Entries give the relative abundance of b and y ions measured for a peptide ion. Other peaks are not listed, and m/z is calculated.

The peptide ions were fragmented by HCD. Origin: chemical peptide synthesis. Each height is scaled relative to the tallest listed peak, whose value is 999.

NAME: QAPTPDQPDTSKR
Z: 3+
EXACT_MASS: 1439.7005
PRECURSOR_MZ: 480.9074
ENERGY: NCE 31
|Product m/z|Relative intensity|annotation|
|-----|-----|-----|
|175.119|108|y1|
|200.103|185|b2|
|246.150|28|y4²⁺|
|303.214|60|y2|
|352.190|281|y6²⁺|
|390.246|37|y3|
|398.203|41|b4|
|416.220|437|y7²⁺|
|491.294|175|y4|
|522.259|999|y9²⁺|
|572.783|193|y10²⁺|
|606.321|95|y5|
|621.310|290|y11²⁺|
|703.373|557|y6|
|831.432|72|y7|
|946.459|59|y8|
|1043.512|113|y9|

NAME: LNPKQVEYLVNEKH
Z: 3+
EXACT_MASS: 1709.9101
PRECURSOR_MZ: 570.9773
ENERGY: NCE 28
|Product m/z|Relative intensity|annotation|
|-----|-----|-----|
|156.077|467|y1|
|228.134|710|b2|
|264.132|36|y4²⁺|
|284.172|115|y2|
|291.174|5|b5²⁺|
|313.666|143|y5²⁺|
|325.187|6|b3|
|340.708|10|b6²⁺|
|370.208|116|y6²⁺|
|405.229|78|b7²⁺|
|413.214|62|y3|
|451.740|137|y7²⁺|
|453.282|72|b4|
|486.761|126|b8²⁺|
|516.261|22|y8²⁺|
|527.257|368|y4|
|543.303|56|b9²⁺|
|565.796|16|y9²⁺|
|581.341|41|b5|
|592.837|10|b10²⁺|
|626.326|426|y5|
|629.825|49|y10²⁺|
|680.409|43|b6|
|693.872|67|y11²⁺|
|714.380|5|b12²⁺|
|739.410|159|y6|
|742.399|999|y12²⁺|
|778.428|6|b13²⁺|
|799.420|80|y13²⁺|
|809.452|155|b7|
|902.473|118|y7|
|972.515|127|b8|
|1031.516|48|y8|
|1085.599|45|b9|
|1130.584|32|y9|
|1184.667|9|b10|
|1258.643|37|y10|
|1386.738|4|y11|

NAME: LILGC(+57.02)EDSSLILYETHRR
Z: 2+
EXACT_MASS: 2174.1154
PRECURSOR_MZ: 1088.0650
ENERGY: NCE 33
|Product m/z|Relative intensity|annotation|
|-----|-----|-----|
|175.119|365|y1|
|227.175|214|b2|
|331.220|18|y2|
|340.259|31|b3|
|397.281|15|b4|
|569.327|113|y4|
|600.846|20|y9²⁺|
|644.362|42|y10²⁺|
|687.878|999|y11²⁺|
|698.369|38|y5|
|745.392|139|y12²⁺|
|801.381|91|b7|
|809.913|28|y13²⁺|
|861.433|39|y6|
|889.928|30|y14²⁺|
|918.439|114|y15²⁺|
|974.517|45|y7|
|974.981|156|y16²⁺|
|1031.523|57|y17²⁺|
|1201.613|47|b11|
|1287.717|22|y10|
|1314.697|21|b12|
|1374.749|82|y11|

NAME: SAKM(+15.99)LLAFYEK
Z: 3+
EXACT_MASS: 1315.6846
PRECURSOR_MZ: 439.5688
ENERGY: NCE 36
|Product m/z|Relative intensity|annotation|
|-----|-----|-----|
|147.113|677|y1|
|159.076|134|b2|
|217.607|142|b4²⁺|
|220.113|57|y3²⁺|
|276.155|667|y2|
|287.171|565|b3|
|330.691|17|b6²⁺|
|434.207|433|b4|
|439.219|999|y3|
|547.291|895|b5|
|586.287|529|y4|
|657.324|655|y5|
|660.375|57|b6|
|770.408|70|y6|

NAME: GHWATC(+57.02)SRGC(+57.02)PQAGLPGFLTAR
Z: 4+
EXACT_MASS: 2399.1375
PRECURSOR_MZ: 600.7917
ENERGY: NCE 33
|Product m/z|Relative intensity|annotation|
|-----|-----|-----|
|175.119|91|y1|
|195.088|366|b2|
|246.156|23|y2|
|347.204|120|y3|
|381.167|143|b3|
|381.219|806|y7²⁺|
|452.204|70|b4|
|460.288|168|y4|
|466.865|32|b12³⁺|
|490.544|48|b13³⁺|
|587.237|364|b10²⁺|
|607.356|177|y5|
|664.378|416|y6|
|699.793|204|b12²⁺|
|735.312|101|b13²⁺|
|761.430|999|y7|
|763.822|494|b14²⁺|
|820.364|84|b15²⁺|
|844.438|29|y16²⁺|
|931.536|46|y9|
|1002.573|27|y10|
|1173.468|24|b10|

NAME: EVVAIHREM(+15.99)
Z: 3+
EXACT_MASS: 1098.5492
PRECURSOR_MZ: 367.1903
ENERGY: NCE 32
|Product m/z|Relative intensity|annotation|
|-----|-----|-----|
|166.053|44|y1|
|229.118|14|b2|
|294.632|767|y4²⁺|
|295.096|9|y2|
|351.174|340|y5²⁺|
|386.692|494|y6²⁺|
|436.226|196|y7²⁺|
|451.197|228|y3|
|588.256|999|y4|
|701.340|283|y5|
|772.377|186|y6|

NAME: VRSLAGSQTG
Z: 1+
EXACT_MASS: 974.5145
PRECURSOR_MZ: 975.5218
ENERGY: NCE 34
|Product m/z|Relative intensity|annotation|
|-----|-----|-----|
|256.177|999|b2|
|305.146|317|y3|
|343.209|705|b3|
|456.293|378|b4|
|520.236|626|y6|
|527.330|290|b5|
|584.352|426|b6|
|671.383|531|b7|
|799.442|500|b8|
|900.490|482|b9|

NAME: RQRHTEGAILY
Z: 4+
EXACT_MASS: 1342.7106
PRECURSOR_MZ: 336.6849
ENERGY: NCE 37
|Product m/z|Relative intensity|annotation|
|-----|-----|-----|
|182.081|642|y1|
|289.151|26|b7³⁺|
|289.667|65|b4²⁺|
|340.191|35|b5²⁺|
|404.712|370|b6²⁺|
|433.223|999|b7²⁺|
|441.268|84|b3|
|468.742|420|b8²⁺|
|865.439|69|b7|

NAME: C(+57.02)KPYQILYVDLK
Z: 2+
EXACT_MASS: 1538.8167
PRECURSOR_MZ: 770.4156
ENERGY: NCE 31
|Product m/z|Relative intensity|annotation|
|-----|-----|-----|
|147.113|191|y1|
|260.197|373|y2|
|289.133|420|b2|
|375.224|109|y3|
|474.292|65|y4|
|626.353|60|y10²⁺|
|637.356|179|y5|
|690.400|47|y11²⁺|
|750.440|162|y6|
|790.392|48|b6|
|863.524|155|y7|
|903.476|57|b7|
|991.582|147|y8|
|1154.646|130|y9|
|1165.607|37|b9|
|1251.698|999|y10|
|1280.634|133|b10|

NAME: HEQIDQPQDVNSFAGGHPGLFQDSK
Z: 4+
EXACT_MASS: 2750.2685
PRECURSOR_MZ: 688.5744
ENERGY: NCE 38
|Product m/z|Relative intensity|annotation|
|-----|-----|-----|
|147.113|165|y1|
|198.087|27|b3²⁺|
|234.145|575|y2|
|267.109|584|b2|
|312.143|75|b5²⁺|
|349.172|145|y3|
|376.172|28|b6²⁺|
|395.167|561|b3|
|424.698|12|b7²⁺|
|446.232|84|y8²⁺|
|477.230|153|y4|
|508.251|503|b4|
|514.762|37|y9²⁺|
|546.241|33|b9²⁺|
|571.783|81|y11²⁺|
|607.302|139|y12²⁺|
|623.278|858|b5|
|624.299|376|y5|
|667.654|11|y19³⁺|
|672.305|40|b19³⁺|
|680.836|89|y13²⁺|
|724.352|135|y14²⁺|
|737.383|109|y6|
|751.337|853|b6|
|781.373|91|y15²⁺|
|794.404|153|y7|
|830.908|17|y16²⁺|
|848.390|19|b7|
|888.421|30|y17²⁺|
|891.457|999|y8|
|952.450|17|y18²⁺|
|976.448|23|b8|
|1028.516|40|y9|
|1085.537|63|y10|
|1091.475|73|b9|
|1142.559|163|y11|
|1190.544|11|b10|
|1213.596|169|y12|
|1360.664|40|y13|
|1447.696|28|y14|
|1561.739|12|y15|

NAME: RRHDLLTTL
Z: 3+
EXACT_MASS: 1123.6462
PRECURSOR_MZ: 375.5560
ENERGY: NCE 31
|Product m/z|Relative intensity|annotation|
|-----|-----|-----|
|132.102|269|y1|
|157.108|13|b2²⁺|
|225.638|28|b3²⁺|
|233.150|54|y2|
|283.151|999|b4²⁺|
|313.210|14|b2|
|339.693|288|b5²⁺|
|396.235|173|b6²⁺|
|446.759|63|b7²⁺|
|565.295|18|b4|